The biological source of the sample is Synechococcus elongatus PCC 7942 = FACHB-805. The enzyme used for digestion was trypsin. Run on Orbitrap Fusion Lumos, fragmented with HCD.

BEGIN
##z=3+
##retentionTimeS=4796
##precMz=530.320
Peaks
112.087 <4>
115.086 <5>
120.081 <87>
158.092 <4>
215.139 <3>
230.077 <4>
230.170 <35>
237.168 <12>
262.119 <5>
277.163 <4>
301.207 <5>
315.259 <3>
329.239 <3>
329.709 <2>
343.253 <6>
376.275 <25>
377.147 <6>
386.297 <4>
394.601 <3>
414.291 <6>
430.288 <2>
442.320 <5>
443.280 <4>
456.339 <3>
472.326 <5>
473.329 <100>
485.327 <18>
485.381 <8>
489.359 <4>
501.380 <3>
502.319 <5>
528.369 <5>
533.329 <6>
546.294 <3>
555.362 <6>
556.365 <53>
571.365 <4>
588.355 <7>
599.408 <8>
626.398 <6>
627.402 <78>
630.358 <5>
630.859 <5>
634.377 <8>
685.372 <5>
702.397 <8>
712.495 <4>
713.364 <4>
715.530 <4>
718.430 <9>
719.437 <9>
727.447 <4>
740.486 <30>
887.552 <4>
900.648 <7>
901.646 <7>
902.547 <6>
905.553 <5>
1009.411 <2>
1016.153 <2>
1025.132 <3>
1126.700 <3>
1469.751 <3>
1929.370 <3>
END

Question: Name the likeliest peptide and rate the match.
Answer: (+229.16)-AIAAALFNDPK(+229.16) [99%]

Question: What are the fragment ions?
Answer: y1 = 376.275, y2 = 473.329, y2^2+ = 237.168, y3 = 588.355, y4 = 702.397, b1 = 301.207, b2 = 414.291, b3 = 485.327, b4 = 556.365, b5 = 627.402, b6 = 740.486, b7 = 887.552, y4-NH3 = 685.372, a2 = 386.297, a4 = 528.369, a5 = 599.408, a6 = 712.495, int(ND) = 230.077, int(FN) = 262.119, int(FND) = 377.147, immonium F = 120.081, tag ion = 230.170

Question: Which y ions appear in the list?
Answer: y1, y2, y3 and y4.

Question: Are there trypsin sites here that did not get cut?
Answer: No site was missed.

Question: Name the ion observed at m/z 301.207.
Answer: The annotation at m/z 301.207 is b1, which stands for the first residue (A), charge 1+.